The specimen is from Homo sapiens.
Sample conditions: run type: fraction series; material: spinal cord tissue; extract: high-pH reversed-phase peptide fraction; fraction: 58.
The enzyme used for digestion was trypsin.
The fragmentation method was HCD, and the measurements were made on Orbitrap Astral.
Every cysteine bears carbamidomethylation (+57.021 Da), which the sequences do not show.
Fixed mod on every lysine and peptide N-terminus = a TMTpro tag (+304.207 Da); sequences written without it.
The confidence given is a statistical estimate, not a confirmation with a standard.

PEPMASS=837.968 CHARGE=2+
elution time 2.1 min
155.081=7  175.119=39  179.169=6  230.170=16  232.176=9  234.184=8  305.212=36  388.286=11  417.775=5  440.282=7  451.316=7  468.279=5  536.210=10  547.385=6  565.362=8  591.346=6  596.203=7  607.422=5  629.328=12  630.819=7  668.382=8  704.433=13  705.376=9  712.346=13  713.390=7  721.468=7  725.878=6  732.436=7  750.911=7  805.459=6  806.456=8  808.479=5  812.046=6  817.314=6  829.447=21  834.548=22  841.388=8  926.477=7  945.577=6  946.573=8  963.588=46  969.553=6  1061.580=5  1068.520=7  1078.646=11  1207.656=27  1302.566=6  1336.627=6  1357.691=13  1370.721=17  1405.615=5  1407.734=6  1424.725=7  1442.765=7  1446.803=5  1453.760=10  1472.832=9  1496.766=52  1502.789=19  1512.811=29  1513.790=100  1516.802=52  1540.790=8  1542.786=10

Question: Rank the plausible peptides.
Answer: YEDEINKR (prob. 0.99)

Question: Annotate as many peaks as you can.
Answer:
- y5+, 963.59
- y1+, 175.12
- cleaved tag, 305.21
- y7+, 1207.66
- y4+, 834.55
- prec-NH3++, 829.45
- y3-NH3+, 704.43
- b3+, 712.35
- b4+, 841.39
- y5-NH3+, 946.57
- a1+, 440.28
- y3+, 721.47
- b6+, 1068.52
- b7++, 750.91
- y5-H2O+, 945.58
- b1+, 468.28
- y4++, 417.78
- y2+, 607.42
- y6-NH3+, 1061.58